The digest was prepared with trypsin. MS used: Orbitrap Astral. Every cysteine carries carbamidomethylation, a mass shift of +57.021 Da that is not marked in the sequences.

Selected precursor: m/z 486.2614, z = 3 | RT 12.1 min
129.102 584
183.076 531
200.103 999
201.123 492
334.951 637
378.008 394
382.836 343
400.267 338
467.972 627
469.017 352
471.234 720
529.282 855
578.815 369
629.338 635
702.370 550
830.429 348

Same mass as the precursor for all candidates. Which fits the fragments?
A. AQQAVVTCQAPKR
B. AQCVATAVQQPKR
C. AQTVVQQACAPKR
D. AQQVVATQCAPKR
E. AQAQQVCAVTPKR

Option C.

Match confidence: 99%
Identified fragments:
400.267	y3
702.370	y6
830.429	y7
529.282	y9^2
578.815	y10^2
629.338	y11^2
200.103	b2
471.234	y8-17^2
183.076	b2-17
201.123	internal TV